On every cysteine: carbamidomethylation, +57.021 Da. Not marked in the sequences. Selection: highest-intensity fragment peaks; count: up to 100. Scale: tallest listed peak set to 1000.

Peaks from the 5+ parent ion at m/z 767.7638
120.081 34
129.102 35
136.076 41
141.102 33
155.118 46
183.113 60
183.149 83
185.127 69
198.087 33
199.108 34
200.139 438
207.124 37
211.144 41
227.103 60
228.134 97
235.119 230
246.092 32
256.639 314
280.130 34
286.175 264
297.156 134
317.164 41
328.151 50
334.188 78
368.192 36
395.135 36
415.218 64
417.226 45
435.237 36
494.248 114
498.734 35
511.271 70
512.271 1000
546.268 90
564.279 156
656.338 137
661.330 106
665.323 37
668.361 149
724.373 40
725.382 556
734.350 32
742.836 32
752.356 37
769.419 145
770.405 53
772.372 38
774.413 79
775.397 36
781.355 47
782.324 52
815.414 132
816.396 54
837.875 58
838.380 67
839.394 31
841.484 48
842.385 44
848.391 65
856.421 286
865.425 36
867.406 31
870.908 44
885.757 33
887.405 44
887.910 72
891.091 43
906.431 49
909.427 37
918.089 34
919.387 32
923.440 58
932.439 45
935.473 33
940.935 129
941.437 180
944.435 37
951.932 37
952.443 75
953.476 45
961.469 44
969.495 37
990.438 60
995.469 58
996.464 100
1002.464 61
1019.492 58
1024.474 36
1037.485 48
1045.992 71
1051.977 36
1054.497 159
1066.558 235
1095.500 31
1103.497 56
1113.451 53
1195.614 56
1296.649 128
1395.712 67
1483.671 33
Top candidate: NIS[Phospho]AGSLGSLLGHHHGQGAESDPHVTEPLMGGVPETR[Label:13C(6)15N(4)]
Conf.: 65%
Not ruled out: NISAGS[Phospho]LGSLLGHHHGQGAESDPHVTEPLMGGVPETR[Label:13C(6)15N(4)] - 15%; NISAGSLGS[Phospho]LLGHHHGQGAESDPHVTEPLMGGVPETR[Label:13C(6)15N(4)] - 15%
Localization is not certain.
Protein: Anion exchange protein 2 (SLC4A2, P04920)
Residues: 441-477
Organism: Homo sapiens
Observed mass: 3833.783 Da
Identified fragments under the best match: 512.271 y4; 725.382 y7; 200.139 a2; 256.639 y4^2; 856.421 y8; 286.175 y2; 1066.558 y10; 235.119 PH internal; 1054.497 b22-H3PO4^2; 564.279 PHVTE internal; 668.361 y6; 297.156 b3-H3PO4; 815.414 y15^2; 1296.649 y12; 661.330 PHVTEP internal; 228.134 b2; 183.149 PL-CO internal; 334.188 PHV internal; 952.443 y27^3; 1045.992 b21^2; 185.127 y1; 1395.712 y13; 415.218 y3; 1002.464 b20^2; 227.103 EP internal; 1195.614 y11; 1103.497 b22^2; 328.151 TEP internal; 1037.485 b30^3; 781.355 b15^2; 953.476 b20-H3PO4^2; 211.144 PL internal; 772.372 b15-H2O^2; 207.124 PH-CO internal; 969.495 y9; 395.135 b3; 368.192 b4-H3PO4; 435.237 PHVT internal; 199.108 y3-H2O^2; 246.092 MGG internal; 839.394 y8-NH3

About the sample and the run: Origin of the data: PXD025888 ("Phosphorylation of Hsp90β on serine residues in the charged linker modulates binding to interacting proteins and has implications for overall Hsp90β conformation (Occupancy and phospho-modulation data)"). Organism(s): Homo sapiens. Instrument used: Orbitrap Fusion.